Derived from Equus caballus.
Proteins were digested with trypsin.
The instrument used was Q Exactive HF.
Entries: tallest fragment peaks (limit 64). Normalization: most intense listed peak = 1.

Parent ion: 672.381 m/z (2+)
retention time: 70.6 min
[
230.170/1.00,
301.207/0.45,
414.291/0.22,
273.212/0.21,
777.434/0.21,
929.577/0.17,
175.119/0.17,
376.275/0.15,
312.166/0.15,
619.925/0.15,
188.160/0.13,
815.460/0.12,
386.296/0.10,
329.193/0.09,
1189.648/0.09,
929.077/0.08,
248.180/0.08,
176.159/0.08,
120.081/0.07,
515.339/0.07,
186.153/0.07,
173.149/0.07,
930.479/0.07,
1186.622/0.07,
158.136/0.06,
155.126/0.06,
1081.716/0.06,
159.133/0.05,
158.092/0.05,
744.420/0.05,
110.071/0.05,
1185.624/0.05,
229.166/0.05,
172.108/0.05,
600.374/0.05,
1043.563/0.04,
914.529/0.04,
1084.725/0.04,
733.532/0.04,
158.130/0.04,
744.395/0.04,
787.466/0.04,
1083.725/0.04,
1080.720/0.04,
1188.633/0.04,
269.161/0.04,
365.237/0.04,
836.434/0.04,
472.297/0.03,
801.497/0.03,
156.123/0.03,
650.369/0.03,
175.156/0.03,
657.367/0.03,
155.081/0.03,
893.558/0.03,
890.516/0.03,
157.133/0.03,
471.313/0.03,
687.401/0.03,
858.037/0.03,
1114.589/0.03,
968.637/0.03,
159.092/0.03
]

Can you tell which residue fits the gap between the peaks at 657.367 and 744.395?
A residue mass of 87.032, that of serine (S), matches the observed gap of 87.028.

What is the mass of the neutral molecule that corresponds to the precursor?
Neutral mass = 2 × (m/z − 1.00728) = 1342.747 Da.

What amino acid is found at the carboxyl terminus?
R (arginine).

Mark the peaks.
158.092 (y1-NH3); 159.092 (immonium W); 175.119 (y1); 230.170 (cleaved tag); 273.212 (a1); 301.207 (b1); 312.166 (y3-NH3); 329.193 (y3); 386.296 (a2); 414.291 (b2); 600.374 (b3); 657.367 (y7); 687.401 (b4); 744.395 (y8); 744.420 (b5); 787.466 (a6); 815.460 (b6); 914.529 (b7); 930.479 (y9); 1043.563 (y10)

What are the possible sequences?
(+229.16)-ALWSGAVTPGR, very high, 99%

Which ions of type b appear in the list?
b1, b2, b3, b4, b5, b6 and b7.

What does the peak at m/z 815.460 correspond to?
The peak at m/z 815.460 is the ion b6, which here means the first 6 residues (ALWSGA), charge 1+.

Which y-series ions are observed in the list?
y1, y3, y7, y8, y9 and y10.

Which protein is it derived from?
Alpha-1-B glycoprotein (A1BG, F6VJR6), residues 417 to 427.